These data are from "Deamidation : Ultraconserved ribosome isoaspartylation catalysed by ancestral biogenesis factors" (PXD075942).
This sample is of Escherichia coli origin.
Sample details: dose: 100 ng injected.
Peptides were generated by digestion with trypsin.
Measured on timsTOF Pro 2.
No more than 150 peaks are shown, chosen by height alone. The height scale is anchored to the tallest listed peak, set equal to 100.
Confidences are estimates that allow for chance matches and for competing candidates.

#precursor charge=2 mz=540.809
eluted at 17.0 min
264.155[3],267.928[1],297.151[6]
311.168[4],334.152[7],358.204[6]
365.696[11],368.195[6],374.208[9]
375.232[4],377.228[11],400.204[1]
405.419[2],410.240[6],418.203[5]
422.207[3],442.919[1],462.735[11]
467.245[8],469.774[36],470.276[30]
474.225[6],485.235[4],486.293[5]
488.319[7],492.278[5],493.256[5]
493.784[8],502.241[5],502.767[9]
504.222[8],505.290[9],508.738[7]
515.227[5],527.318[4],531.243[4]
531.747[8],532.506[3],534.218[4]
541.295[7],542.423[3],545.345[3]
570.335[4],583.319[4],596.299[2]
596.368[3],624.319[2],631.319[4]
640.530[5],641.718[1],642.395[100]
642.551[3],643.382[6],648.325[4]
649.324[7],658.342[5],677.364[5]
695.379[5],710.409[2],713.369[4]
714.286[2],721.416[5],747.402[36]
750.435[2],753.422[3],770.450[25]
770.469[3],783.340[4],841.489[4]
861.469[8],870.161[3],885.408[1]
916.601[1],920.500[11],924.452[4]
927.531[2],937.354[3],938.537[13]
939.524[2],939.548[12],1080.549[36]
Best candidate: AAPAQPGLLSR
Conf.: very high, 99%
Molecular formula: C47H81N15O14 | Monoisotopic mass: 1079.6087 Da | Intensity explained: 42% | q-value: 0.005 | From protein: Ribonuclease E (rne, P21513) | Neutral mass: 1079.603 Da | Termini: one end was not made by the enzyme
Peak annotations:
m/z 375.232: y3
m/z 488.319: y4
m/z 545.345: y5
m/z 642.395: y6
m/z 770.450: y7
m/z 841.489: y8
m/z 938.537: y9
m/z 469.774: y9^2+
m/z 505.290: y10^2+
m/z 311.168: b4
m/z 358.204: y3-NH3
m/z 753.422: y7-NH3
m/z 422.207: b5-NH3
m/z 368.195: APAQ internal
m/z 470.276: y9^2+ iso1
m/z 939.548: y9 iso1